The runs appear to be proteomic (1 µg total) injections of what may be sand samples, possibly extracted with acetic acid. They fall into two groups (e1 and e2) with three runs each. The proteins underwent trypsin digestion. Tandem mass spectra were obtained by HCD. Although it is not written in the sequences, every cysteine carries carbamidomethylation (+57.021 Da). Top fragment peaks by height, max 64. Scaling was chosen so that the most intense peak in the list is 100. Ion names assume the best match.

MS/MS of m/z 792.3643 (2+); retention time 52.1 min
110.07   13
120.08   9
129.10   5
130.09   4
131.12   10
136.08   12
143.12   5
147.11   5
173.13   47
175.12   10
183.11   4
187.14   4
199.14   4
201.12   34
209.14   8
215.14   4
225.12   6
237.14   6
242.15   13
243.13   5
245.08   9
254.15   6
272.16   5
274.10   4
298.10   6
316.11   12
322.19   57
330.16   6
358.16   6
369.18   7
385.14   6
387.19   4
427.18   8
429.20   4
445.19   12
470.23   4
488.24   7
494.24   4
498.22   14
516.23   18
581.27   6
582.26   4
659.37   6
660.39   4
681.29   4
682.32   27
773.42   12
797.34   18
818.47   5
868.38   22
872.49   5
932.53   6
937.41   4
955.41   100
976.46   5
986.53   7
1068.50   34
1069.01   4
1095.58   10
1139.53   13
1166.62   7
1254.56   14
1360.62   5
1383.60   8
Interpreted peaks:
y1	175.12
y2	322.19
y4	494.24
y5	581.27
y6	682.32
y7	797.34
y8	868.38
y9	955.41
y10	1068.50
y11	1139.53
y12	1254.56
y13	1383.60
b2	201.12
b3	330.16
b4	445.19
b5	516.23
y9-H2O	937.41
b2-H2O	183.11
b4-H2O	427.18
b5-H2O	498.22
a2	173.13
a5	488.24
internal LE-CO	215.14
internal LE-H2O	225.12
internal LE	243.13
internal ED	245.08
internal AIS-H2O	254.15
internal AIS	272.16
internal SAD	274.10
internal EDA-H2O	298.10
internal EDA	316.11
internal LED	358.16
internal DAIS	387.19
internal LEDA	429.20
Imm-F	120.08
Top candidate: SLEDAISADTSGDFR
Estimated probability: 0.99
Molecular formula: C65H102N18O28
Precursor mass error: +1.9 ppm
Measured neutral mass: 1582.714 Da
Residues the ladder does not order: S1-L2, G12-D13
Likely co-fragmented peptide: LQESEVHSVYTLNVNGQEVVK, charge 3, m/z 791.41; its peaks: y1 147.11, b2 242.15, y6 659.37, y7 773.42, y8 872.49, y9 986.53